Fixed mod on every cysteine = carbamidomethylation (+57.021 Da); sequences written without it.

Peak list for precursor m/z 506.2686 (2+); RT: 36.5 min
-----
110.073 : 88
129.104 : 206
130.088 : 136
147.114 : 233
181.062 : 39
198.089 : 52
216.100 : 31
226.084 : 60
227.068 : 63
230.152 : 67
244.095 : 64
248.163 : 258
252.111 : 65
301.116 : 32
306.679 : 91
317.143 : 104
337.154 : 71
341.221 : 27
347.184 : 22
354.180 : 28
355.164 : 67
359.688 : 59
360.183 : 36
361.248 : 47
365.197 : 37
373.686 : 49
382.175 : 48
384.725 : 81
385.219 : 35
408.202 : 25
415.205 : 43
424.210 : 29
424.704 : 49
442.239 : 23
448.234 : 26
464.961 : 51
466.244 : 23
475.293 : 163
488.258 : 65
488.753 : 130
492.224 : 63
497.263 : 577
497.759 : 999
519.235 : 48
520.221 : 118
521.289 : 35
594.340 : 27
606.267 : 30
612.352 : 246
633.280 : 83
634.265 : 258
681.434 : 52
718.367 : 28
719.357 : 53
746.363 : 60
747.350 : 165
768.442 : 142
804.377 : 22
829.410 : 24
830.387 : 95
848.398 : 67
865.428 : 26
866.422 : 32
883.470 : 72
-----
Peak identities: 147.114 = y1+, 248.163 = y2+, 361.248 = y3+, 475.293 = y4+, 612.352 = y5+, 306.679 = y5++, 768.442 = y7+, 384.725 = y7++, 883.470 = y8+, 442.239 = y8++, 244.095 = b2+, 301.116 = b3+, 865.428 = b8+, 129.104 = y1-H2O+, 130.088 = y1-NH3+, 230.152 = y2-H2O+, 594.340 = y5-H2O+, 226.084 = b2-H2O+, 227.068 = b2-NH3+, 382.175 = b4-H2O+, 519.235 = b5-H2O+, 520.221 = b5-NH3+, 633.280 = b6-H2O+, 634.265 = b6-NH3+, 317.143 = b6-H2O++, 746.363 = b7-H2O+, 747.350 = b7-NH3+, 373.686 = b7-H2O++, 848.398 = b8-NH3+, 424.210 = b8-H2O++, 424.704 = b8-NH3++, 216.100 = a2+, 497.263 = precursor-H2O++, 497.759 = precursor-NH3++, 252.111 = HN internal, 365.197 = HNI internal, 408.202 = GVHN internal, 466.244 = HNIT internal, 110.073 = immonium H
Interpretation: QDGVHNITK
Match confidence: 0.99
PTMs: none | Monoisotopic mass: 1010.5145 Da | Error: +8.0 ppm | Cleavages seen: 8 of 8 | Observed mass: 1010.523 Da

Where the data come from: The sample was prepared from Homo sapiens. Fragmentation type: HCD.